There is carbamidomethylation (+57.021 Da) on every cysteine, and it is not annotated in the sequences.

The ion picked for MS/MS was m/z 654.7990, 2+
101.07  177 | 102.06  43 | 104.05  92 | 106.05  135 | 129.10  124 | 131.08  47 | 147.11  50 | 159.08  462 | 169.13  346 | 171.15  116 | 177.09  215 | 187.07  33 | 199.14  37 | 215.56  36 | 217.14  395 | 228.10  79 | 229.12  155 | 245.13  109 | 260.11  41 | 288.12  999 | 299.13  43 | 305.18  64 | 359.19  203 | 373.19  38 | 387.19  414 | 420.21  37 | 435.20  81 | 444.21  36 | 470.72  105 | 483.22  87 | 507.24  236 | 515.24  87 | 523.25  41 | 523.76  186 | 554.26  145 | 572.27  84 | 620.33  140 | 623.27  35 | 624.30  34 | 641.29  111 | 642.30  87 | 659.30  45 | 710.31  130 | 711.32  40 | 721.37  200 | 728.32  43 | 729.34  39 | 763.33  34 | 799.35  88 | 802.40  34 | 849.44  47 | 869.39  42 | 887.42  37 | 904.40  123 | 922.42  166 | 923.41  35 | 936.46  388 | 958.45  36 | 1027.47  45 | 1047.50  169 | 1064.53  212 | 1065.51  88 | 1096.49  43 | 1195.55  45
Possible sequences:
1. TGEVPSASGTASSAS	0.99
Modifications: none | Formula: C51H85N15O25 | Calculated mass: 1307.5841 Da | Precursor mass error: -0.5 ppm | Explained intensity: 38% | Bond coverage: 8 of 14 | Source protein: Ribose/galactose isomerase (FRAAL1862, Q0RPL9) | Position in protein: 126-140 | Order not shown by the fragments: T1-G2, P5-A7, G9-A11
Peak identities: 102.06 = imm. E, 106.05 = y(1), 131.08 = a(2), 159.08 = b(2), 177.09 = y(2), 288.12 = b(3), 359.19 = a(4), 387.19 = b(4), 624.30 = b(7)-H2O, 642.30 = b(7), 729.34 = b(8), 869.39 = b(10)-H2O, 904.40 = y(11)-H2O, 922.42 = y(11), 958.45 = b(11), 1027.47 = b(12)-H2O

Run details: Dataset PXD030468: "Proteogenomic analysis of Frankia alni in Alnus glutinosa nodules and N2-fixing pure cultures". Material from Frankia alni was analysed. The sample: strain: ACN14a. The protein sample was treated with trypsin for digestion. The instrument was Q Exactive HF.